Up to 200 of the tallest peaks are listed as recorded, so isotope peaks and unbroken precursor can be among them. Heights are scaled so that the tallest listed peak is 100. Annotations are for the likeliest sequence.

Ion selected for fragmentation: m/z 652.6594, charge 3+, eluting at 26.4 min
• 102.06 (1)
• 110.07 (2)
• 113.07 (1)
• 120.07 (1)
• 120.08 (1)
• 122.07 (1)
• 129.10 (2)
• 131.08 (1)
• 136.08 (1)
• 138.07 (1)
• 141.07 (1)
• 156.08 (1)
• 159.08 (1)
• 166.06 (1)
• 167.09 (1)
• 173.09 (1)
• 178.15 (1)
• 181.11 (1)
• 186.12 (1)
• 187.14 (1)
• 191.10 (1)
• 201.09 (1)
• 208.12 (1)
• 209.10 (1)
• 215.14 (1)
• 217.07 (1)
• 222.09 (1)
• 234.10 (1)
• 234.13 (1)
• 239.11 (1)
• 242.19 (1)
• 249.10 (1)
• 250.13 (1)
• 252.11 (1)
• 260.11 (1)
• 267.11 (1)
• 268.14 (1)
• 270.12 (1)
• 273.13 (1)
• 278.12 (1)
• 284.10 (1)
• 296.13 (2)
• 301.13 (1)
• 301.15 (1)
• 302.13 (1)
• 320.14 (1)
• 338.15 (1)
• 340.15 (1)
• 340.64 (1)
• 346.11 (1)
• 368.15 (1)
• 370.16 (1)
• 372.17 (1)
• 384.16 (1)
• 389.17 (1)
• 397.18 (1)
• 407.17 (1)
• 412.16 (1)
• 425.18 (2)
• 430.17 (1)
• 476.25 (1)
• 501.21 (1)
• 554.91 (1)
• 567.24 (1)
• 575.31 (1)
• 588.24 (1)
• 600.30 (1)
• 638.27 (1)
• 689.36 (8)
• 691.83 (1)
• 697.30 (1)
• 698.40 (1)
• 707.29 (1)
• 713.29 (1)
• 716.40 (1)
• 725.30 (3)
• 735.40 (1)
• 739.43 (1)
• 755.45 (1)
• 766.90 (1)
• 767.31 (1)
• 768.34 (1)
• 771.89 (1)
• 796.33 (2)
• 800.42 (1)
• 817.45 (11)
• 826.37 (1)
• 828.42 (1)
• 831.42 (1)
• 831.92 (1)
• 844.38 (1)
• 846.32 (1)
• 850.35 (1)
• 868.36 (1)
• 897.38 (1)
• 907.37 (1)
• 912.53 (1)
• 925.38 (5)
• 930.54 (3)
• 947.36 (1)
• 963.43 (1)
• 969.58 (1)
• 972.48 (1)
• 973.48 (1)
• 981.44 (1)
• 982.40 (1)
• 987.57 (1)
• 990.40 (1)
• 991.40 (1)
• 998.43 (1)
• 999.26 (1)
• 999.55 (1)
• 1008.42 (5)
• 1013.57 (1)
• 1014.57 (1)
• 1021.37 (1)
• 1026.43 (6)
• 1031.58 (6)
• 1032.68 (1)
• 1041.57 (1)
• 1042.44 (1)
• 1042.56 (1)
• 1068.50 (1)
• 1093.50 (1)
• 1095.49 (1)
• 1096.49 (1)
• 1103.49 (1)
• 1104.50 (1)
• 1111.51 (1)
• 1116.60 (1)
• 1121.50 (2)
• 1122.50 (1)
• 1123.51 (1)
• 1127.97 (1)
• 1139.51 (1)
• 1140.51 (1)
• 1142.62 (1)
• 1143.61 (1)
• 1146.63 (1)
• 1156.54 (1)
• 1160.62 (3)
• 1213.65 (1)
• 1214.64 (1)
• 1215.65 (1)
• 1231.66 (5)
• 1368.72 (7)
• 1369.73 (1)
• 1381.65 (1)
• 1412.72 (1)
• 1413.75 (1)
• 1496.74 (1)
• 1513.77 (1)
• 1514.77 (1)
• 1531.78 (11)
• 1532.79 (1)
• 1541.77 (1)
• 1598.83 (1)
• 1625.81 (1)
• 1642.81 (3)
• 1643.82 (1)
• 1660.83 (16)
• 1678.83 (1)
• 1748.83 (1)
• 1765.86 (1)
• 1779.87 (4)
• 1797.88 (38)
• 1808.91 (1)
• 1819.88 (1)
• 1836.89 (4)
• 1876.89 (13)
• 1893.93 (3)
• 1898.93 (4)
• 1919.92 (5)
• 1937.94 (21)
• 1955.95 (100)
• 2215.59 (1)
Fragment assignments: 120.07 (y1 +T), 191.10 (y2 +A), 476.25 (y4 +RE), 575.31 (y5 +V), 689.36 (y6 +N), 817.45 (y7 +K), 930.54 (y8 +I), 1031.58 (y9 +T), 1160.62 (y10 +E), 1231.66 (y11 +A), 1368.72 (y12 +H), 1531.78 (y13 +Y), 1660.83 (y14 +E), 1797.88 (y15 +H), 1898.93 (y16 +T), 159.08 (b2 +GT), 296.13 (b3 +H), 425.18 (b4 +E), 588.24 (b5 +Y), 725.30 (b6 +H), 796.33 (b7 +A), 925.38 (b8 +E), 1026.43 (b9 +T), 1139.51 (b10 +I), 1381.65 (b12 +KN), 1765.86 (b15 +VRE), 1836.89 (b16 +A), 102.06 (y1-H2O), 173.09 (y2-H2O), 302.13 (y3-H2O), 800.42 (y7-NH3), 912.53 (y8-H2O), 1013.57 (y9-H2O), 1142.62 (y10-H2O), 1143.61 (y10-NH3), 1213.65 (y11-H2O), 1513.77 (y13-H2O), 1642.81 (y14-H2O), 1779.87 (y15-H2O), 141.07 (b2-H2O), 278.12 (b3-H2O), 407.17 (b4-H2O), 707.29 (b6-H2O), 907.37 (b8-H2O), 1008.42 (b9-H2O), 1121.50 (b10-H2O), 1748.83 (b15-NH3), 1819.88 (b16-NH3), 131.08 (a2), 268.14 (a3), 397.18 (a4), 697.30 (a6), 768.34 (a7), 897.38 (a8), 998.43 (a9), 1111.51 (a10), 1808.91 (a16), 1955.95 (precursor), 181.11 (internal HA-CO), 187.14 (internal TI-CO), 201.09 (internal AE), 209.10 (internal HA), 215.14 (internal TI), 239.11 (internal TH), 242.19 (internal IK), 249.10 (internal HE-H2O), 267.11 (internal HE), 273.13 (internal YH-CO), 301.13 (internal YH), 320.14 (internal HAE-H2O), 338.15 (internal HAE), 368.15 (internal THE), 372.17 (internal YHA), 412.16 (internal HEY-H2O), 430.17 (internal HEY), 501.21 (internal EYHA), 110.07 (Imm-H), 136.08 (Imm-Y), 1122.50 (b10-H2O 13C), 1123.51 (b10-H2O 13C2), 1140.51 (b10 13C), 1214.64 (y11-H2O 13C), 1215.65 (y11-H2O 13C2), 1369.73 (y12 13C), 1514.77 (y13-H2O 13C), 1532.79 (y13 13C), 1643.82 (y14-H2O 13C)
Sequence: GTHEYHAETIKNVREAT (prob. 99%)
Modifications: none | Intensity explained: 82% | Neutral mass: 1954.956 Da

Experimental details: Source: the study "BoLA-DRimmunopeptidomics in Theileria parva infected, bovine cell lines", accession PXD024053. The sample material stems from Bos taurus. Enzyme: none (no digestion step).